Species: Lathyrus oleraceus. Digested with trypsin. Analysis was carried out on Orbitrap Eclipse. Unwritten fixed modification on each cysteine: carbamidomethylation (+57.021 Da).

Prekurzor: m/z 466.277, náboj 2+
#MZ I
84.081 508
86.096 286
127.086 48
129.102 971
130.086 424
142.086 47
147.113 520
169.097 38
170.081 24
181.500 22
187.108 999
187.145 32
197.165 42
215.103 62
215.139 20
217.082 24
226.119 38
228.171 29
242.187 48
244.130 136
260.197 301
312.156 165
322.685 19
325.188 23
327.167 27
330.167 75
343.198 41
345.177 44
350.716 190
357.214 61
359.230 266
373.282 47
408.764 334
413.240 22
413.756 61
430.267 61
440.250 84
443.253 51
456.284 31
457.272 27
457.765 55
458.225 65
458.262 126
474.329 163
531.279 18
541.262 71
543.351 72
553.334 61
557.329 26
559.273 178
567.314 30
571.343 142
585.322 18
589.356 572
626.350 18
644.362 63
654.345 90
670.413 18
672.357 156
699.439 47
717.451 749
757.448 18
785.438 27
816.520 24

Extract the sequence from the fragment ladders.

The neutral mass calculated from the precursor m/z 466.277 and charge 2+ is 930.539 Da.

The y series goes from the C-terminus, and its starting value is water plus a proton (19.018):
y1 147.113: +128.095 = K
y2 260.197: +113.084 = L/I
y3 373.282: +113.085 = L/I
y4 474.329: +101.047 = T
y5 589.356: +115.027 = D
y6 717.451: +128.095 = K
y7 816.520: +99.069 = V
The gap from the last y ion to the whole peptide (MH+) is 115.03, which corresponds to D

The b series is read from the N-terminus and starts from a proton (1.007):
b2 215.103: +214.096 = maybe D + V; order not shown
b3 343.198: +128.095 = K
b4 458.225: +115.027 = D
b5 559.273: +101.048 = T
b6 672.357: +113.084 = L/I
b7 785.438: +113.081 = L/I
Subtract the last b ion from the whole peptide (MH+, less water): 128.10 = K

The matched peptide is DVKDTILK, calculated mass 930.539 Da. These steps cannot tell L from I.

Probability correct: 99%
Fragment matches: y1 (147.113) | y2 (260.197) | y3 (373.282) | y4 (474.329) | y5 (589.356) | y6 (717.451) | y6++ (359.230) | y7 (816.520) | y7++ (408.764) | b2 (215.103) | b3 (343.198) | b4 (458.225) | b5 (559.273) | b6 (672.357) | b7 (785.438) | y1-H2O (129.102) | y1-NH3 (130.086) | y2-H2O (242.187) | y5-H2O (571.343) | y6-H2O (699.439) | y6-NH3++ (350.716) | b3-H2O (325.188) | b5-H2O (541.262) | b6-H2O (654.345) | a2 (187.108) | a5 (531.279) | a6 (644.362) | a7 (757.448) | prec-H2O++ (457.272) | prec-NH3++ (457.765) | int TI-CO (187.145) | int TI (215.139) | int DT (217.082) | int VK (228.171) | int KD (244.130) | int DTI-H2O (312.156) | int KDT-H2O (327.167) | int DTI (330.167) | int KDT (345.177) | int DTIL (443.253) | int KDTI (458.262) | immonium K-NH3 (84.081) | immonium L/I (86.096)